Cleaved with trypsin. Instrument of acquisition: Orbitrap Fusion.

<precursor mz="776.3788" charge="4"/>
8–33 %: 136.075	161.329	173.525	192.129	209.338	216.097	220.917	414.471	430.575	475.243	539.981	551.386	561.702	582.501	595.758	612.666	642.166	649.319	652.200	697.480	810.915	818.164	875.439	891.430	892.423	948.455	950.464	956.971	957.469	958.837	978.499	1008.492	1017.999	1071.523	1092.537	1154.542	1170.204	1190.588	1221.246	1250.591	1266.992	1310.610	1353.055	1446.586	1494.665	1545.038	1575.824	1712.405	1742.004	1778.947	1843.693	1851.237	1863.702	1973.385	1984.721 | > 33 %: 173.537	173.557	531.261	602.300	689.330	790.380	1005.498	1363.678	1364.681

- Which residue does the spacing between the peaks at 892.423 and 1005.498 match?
  The step is 113.075; leucine or isoleucine (L/I) has residue mass 113.084 and matches it.

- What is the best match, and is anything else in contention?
  SQEYDRLISSAIKEEYVEATTSAGNQGR
Reliability: 0.99

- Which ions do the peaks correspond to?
  Imm-Y (136.08), b2 (216.10), y5 (531.26), y6 (602.30), y7 (689.33), y8 (790.38), b14^2 (810.92), b15^2 (875.44), y9 (891.43), b7 (892.42), b16-NH3^2 (948.46), b16^2 (956.97), b16^2+i (957.47), b8 (1005.50), b9 (1092.54), y12 (1190.59), b11 (1250.59), b12 (1363.68), b12+i (1364.68)

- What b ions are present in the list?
  b2, b7, b8, b9, b11, b12, b14, b15 and b16.

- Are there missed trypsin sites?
  The count is 2, after R6 and K13.

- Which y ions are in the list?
  y5, y6, y7, y8, y9 and y12.